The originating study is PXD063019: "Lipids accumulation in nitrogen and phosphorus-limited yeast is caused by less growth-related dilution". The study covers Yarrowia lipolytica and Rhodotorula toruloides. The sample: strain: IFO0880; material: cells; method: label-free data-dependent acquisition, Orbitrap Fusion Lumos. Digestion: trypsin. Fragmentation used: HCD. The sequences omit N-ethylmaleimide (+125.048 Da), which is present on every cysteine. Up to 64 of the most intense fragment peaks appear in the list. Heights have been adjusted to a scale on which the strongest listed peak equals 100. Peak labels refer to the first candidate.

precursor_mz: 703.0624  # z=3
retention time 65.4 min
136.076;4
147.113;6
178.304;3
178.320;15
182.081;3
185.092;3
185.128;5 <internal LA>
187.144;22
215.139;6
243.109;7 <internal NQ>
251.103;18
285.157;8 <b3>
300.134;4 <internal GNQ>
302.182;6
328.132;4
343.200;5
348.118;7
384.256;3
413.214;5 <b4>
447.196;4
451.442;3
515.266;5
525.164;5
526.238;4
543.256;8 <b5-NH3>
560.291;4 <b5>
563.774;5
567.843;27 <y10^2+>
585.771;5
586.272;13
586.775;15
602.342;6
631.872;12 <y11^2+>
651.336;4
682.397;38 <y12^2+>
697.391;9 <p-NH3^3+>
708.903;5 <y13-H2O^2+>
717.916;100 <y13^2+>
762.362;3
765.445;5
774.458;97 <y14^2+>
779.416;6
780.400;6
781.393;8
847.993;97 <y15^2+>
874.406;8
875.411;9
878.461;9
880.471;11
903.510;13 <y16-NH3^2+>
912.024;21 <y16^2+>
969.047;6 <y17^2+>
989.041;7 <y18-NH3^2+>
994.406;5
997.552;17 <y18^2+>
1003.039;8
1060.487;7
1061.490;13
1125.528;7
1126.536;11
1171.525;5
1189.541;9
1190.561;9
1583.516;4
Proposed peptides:
1. LGNQFLATQPLQIGTPRPR [high, 99%]
Modified residues: none
Chemical formula: C94H155N29O26
Theoretical neutral mass: 2106.1698 Da
Error: -2.1 ppm
Matched intensity: 61%
Bonds covered: 9 of 18
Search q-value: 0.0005
Neutral mass: 2106.165 Da
Residues whose order the peaks leave open: P10-R19